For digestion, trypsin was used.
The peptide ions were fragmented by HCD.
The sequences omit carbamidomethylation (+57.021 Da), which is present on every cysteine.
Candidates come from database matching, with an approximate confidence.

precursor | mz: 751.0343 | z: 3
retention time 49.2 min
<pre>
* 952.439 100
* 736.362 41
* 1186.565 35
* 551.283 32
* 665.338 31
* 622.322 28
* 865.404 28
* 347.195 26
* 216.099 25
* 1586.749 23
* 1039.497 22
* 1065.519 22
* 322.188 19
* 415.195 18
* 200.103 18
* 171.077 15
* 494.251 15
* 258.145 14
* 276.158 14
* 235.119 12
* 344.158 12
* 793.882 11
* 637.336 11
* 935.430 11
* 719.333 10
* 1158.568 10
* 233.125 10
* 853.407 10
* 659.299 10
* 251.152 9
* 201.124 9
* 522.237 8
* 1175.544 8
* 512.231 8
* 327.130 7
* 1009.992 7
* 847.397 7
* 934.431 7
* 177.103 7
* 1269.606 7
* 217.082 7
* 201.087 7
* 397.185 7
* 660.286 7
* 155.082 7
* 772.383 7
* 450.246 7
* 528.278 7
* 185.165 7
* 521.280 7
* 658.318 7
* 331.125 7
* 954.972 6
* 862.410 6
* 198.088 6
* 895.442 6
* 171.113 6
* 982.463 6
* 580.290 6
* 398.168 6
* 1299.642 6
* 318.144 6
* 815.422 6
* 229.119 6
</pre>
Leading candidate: SGAQAIHPGYGFLSENAGFAEK (0.99)
Modified residues: none; Molecular formula: C101H147N27O32; Calculated monoisotopic mass: 2250.0705 Da; Error: +4.7 ppm; Intensity explained: 81%; Bonds covered: 15 of 21; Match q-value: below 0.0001; Measured neutral mass: 2250.081 Da; Order not shown by the fragments: S1-A3, P8-Y10, G18-F19, E21-K22
Assigned peaks: 155.082 = internal PG | 198.088 = b3-H2O | 200.103 = internal AQ | 201.087 = internal AE | 201.124 = internal LS | 216.099 = b3 | 217.082 = internal SE | 235.119 = internal HP | 251.152 = internal IH | 258.145 = y2-H2O | 276.158 = y2 | 318.144 = internal PGY | 322.188 = internal AIH | 327.130 = b4-NH3 | 331.125 = internal SEN | 344.158 = b4 | 347.195 = y3 | 397.185 = b5-H2O | 398.168 = b5-NH3 | 415.195 = b5 | 450.246 = internal QAIH | 522.237 = internal PGYGF | 528.278 = b6 | 551.283 = y5 | 622.322 = y6 | 665.338 = b7 | 719.333 = y7-NH3 | 736.362 = y7 | 793.882 = y15 2+ | 847.397 = y8-H2O | 853.407 = y16-H2O 2+ | 862.410 = y16 2+ | 865.404 = y8 | 934.431 = y9-H2O | 952.439 = y9 | 982.463 = b10 | 1009.992 = y19-NH3 2+ | 1039.497 = b11 | 1065.519 = y10 | 1158.568 = a12 | 1186.565 = b12 | 1269.606 = y12 | 1299.642 = b13 | 1586.749 = y15